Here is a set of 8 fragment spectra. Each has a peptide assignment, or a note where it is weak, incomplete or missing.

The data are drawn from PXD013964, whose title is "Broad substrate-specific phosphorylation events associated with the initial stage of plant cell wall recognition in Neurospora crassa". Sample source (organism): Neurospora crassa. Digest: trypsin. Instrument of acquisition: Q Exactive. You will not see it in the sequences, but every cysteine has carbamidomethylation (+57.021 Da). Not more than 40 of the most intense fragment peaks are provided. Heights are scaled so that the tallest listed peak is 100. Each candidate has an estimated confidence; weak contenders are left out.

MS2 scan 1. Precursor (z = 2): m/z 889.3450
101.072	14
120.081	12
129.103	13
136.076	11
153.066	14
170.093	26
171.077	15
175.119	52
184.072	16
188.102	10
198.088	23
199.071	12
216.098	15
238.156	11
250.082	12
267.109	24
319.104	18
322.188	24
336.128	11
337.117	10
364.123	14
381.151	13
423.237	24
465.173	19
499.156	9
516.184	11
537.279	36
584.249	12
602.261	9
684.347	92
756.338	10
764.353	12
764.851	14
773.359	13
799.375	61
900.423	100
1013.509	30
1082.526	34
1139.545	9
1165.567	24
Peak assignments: 175.119 -> y1 | 322.188 -> y2 | 423.237 -> y3 | 537.279 -> y4 | 684.347 -> y5 | 799.375 -> y6 | 900.423 -> y7 | 1013.509 -> y8 | 216.098 -> b2 | 1082.526 -> y9-H3PO4 | 198.088 -> b2-H2O | 199.071 -> b2-NH3 | 101.072 -> a1 | 188.102 -> a2 | 120.081 -> immonium F
Peptide call: QSS[Phospho]NTS[Phospho]LTDFNTFR (0.55); else QSSNT[Phospho]S[Phospho]LTDFNTFR (0.35)
The peaks do not settle the modification site.
Protein's organism: Neurospora crassa

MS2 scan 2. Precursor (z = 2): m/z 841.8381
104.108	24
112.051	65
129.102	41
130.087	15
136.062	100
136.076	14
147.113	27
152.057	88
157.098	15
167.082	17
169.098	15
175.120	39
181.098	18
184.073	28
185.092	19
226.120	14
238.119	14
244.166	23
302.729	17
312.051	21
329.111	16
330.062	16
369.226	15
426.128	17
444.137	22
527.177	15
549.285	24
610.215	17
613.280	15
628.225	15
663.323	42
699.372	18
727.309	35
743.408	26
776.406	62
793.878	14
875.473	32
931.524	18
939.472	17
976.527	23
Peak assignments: 175.120 -> y1 | 613.280 -> y5 | 727.309 -> y6 | 939.472 -> y8 | 663.323 -> y6-CH4SO | 776.406 -> y7-CH4SO | 875.473 -> y8-CH4SO | 976.527 -> y9-CH4SO | 329.111 -> b4-H3PO4 | 444.137 -> b5-H3PO4 | 136.076 -> immonium Y
Peptide call: S[Phospho]GSDDTTVINGM[Oxidation]YAR (0.30); else SGS[Phospho]DDTTVINGM[Oxidation]YAR (0.25); else SGSDDT[Phospho]TVINGM[Oxidation]YAR (0.20); else SGSDDTT[Phospho]VINGM[Oxidation]YAR (0.15)
The peaks do not settle the modification site.
Protein's organism: Neurospora crassa

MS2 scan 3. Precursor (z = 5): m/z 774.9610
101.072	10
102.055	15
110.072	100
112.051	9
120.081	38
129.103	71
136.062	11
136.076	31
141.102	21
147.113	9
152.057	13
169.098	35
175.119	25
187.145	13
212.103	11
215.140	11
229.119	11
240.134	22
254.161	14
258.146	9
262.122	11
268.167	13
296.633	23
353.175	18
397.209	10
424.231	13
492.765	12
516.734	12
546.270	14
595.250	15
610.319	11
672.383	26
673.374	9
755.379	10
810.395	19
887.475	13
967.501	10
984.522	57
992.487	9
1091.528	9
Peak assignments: 175.119 -> y1 | 672.383 -> y6 | 887.475 -> y8 | 984.522 -> y9 | 492.765 -> y9 2+ | 262.122 -> b5 2+ | 595.250 -> b11 2+ | 967.501 -> y9-NH3 | 296.633 -> b6-H3PO4 2+ | 353.175 -> b7-H3PO4 2+ | 1091.528 -> b11-H3PO4 | 546.270 -> b11-H3PO4 2+ | 610.319 -> b12-H3PO4 2+ | 141.102 -> int(PA-CO) | 169.098 -> int(PA) | 212.103 -> int(PN) | 229.119 -> int(VE) | 240.134 -> int(EK-H2O) | 258.146 -> int(EK) | 268.167 -> int(PAV) | 397.209 -> int(PAVE) | 101.072 -> immonium Q | 102.055 -> immonium E | 110.072 -> immonium H | 136.076 -> immonium Y
Peptide call: HGGRDS[Phospho]LSGIEKPAVEASENYTHNEQPNTGNLNVR (0.85)
Molecular formula: C157H249N52O61P
Mass error: -0.8 ppm
Protein's organism: Neurospora crassa
Stretches of unproven order: H1-D5, S6-E11, K12-Q26, N28-T29, G30-V34

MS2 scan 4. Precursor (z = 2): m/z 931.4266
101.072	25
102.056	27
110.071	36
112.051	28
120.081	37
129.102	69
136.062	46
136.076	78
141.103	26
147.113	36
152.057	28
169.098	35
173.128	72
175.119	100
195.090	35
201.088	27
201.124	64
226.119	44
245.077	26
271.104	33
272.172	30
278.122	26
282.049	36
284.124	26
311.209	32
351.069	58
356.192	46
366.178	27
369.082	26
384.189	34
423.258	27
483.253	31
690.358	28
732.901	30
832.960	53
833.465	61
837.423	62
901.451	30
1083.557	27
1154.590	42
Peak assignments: 147.113 -> y1 | 423.258 -> y3 | 837.423 -> y7 | 282.049 -> b2 | 369.082 -> b3 | 129.102 -> y1-H2O | 271.104 -> b3-H3PO4 | 351.069 -> b3-H2O | 384.189 -> b4-H3PO4 | 483.253 -> b5-H3PO4 | 284.124 -> int(PDA) | 136.076 -> immonium Y
Peptide call: S[Phospho]NSIVSANATPDAMYLK (0.90)
Molecular formula: C76H125N20O30PS
Mass error: +3.1 ppm
Protein's organism: Neurospora crassa
Stretches of unproven order: S1-N2, I4-T10, P11-M14, Y15-L16

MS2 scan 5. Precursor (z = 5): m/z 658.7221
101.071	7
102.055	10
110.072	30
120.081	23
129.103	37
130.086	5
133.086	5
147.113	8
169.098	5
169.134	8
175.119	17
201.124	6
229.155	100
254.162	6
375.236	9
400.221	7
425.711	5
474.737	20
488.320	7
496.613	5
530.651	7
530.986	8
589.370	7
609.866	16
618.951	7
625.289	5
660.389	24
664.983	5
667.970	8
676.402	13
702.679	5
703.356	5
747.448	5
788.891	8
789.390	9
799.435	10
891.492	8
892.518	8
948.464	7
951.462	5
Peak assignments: 175.119 -> y1 | 375.236 -> y3 | 488.320 -> y4 | 589.370 -> y5 | 676.402 -> y6 | 747.448 -> y7 | 891.492 -> y9 | 425.711 -> b8 2+ | 951.462 -> b9 | 788.891 -> b15-H3PO4 2+ | 101.071 -> immonium Q | 102.055 -> immonium E | 110.072 -> immonium H | 120.081 -> immonium F | 789.390 -> b15-H3PO4 2+ isotope
Peptide call: TSRPSPSHTPFKS[Phospho]PSPGIEQAEGSASTLLSR (0.55); else TSRPSPSHTPFKSPS[Phospho]PGIEQAEGSASTLLSR (0.25)
The peaks do not settle the modification site.

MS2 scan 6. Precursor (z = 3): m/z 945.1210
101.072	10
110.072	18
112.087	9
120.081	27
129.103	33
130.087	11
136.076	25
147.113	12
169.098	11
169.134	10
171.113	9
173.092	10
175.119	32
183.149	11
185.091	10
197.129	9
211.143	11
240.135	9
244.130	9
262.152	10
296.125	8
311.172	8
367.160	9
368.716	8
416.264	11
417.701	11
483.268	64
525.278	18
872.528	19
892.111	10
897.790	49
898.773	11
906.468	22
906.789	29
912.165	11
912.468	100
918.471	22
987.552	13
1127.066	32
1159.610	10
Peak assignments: 175.119 -> y1 | 416.264 -> y3 | 872.528 -> y7 | 987.552 -> y8 | 1159.610 -> y10 | 1127.066 -> y21 2+ | 417.701 -> b7 2+ | 120.081 -> b2-NH3 2+ | 483.268 -> b5-H3PO4 | 368.716 -> b7-H3PO4 2+ | 525.278 -> b10-H3PO4 2+ | 912.468 -> p-H3PO4 3+ | 169.098 -> int(PA) | 240.135 -> int(PAA) | 101.072 -> immonium Q | 112.087 -> immonium R-NH3
Peptide call: RVGTS[Phospho]PRPESPAASNSGDDLTIEQLR (0.85)
Molecular formula: C113H190N37O46P
Mass error: +0.3 ppm
Protein's organism: Neurospora crassa
Stretches of unproven order: R1-S5, P6-R7, P8-S16, G17-D18, L20-E23, Q24-L25

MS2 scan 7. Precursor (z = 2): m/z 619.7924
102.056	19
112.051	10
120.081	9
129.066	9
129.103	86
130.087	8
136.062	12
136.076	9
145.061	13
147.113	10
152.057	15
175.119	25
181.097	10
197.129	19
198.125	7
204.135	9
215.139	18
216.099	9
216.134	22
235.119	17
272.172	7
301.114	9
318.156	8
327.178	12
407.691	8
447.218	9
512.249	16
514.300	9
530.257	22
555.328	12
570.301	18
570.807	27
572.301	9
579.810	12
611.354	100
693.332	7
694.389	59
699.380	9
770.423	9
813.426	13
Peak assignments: 514.300 -> y4 | 611.354 -> y5 | 145.061 -> b2 | 447.218 -> b5 | 694.389 -> y6-H3PO4 | 301.114 -> b4-H2O | 530.257 -> b6-H3PO4 | 570.807 -> p-H3PO4 2+ | 102.056 -> immonium E
Peptide call: SGSSKT[Phospho]PPRIE (0.90)
Molecular formula: C48H84N15O21P
Mass error: -0.1 ppm
Protein's organism: Neurospora crassa
Stretches of unproven order: S1-G2, S3-K5, P8-E11

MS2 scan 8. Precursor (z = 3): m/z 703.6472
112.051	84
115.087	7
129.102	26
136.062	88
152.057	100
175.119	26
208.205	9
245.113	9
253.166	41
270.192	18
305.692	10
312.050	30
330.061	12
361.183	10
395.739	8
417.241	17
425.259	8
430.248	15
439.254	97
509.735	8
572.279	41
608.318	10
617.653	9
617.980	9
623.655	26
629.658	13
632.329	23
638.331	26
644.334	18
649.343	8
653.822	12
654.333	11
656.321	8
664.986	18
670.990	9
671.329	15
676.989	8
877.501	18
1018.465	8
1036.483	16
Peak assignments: 175.119 -> y1 | 361.183 -> y3 | 572.279 -> y5 | 270.192 -> b2 | 305.692 -> b5 2+ | 1036.483 -> y10-H3PO4 | 253.166 -> b2-NH3 | 395.739 -> b7-H2O 2+ | 877.501 -> b8-H3PO4 | 439.254 -> b8-H3PO4 2+ | 670.990 -> p-H3PO4 3+ | 671.329 -> p-H3PO4 3+ isotope
Peptide call: LRPSRPTS[Phospho]PPNSS[Phospho]PNGER (0.50); else LRPSRPT[Phospho]SPPNSS[Phospho]PNGER (0.20); else LRPS[Phospho]RPTSPPNSS[Phospho]PNGER (0.05); else LRPSRPTS[Phospho]PPNS[Phospho]SPNGER (0.05)
The peaks do not settle the modification site.
Protein's organism: Neurospora crassa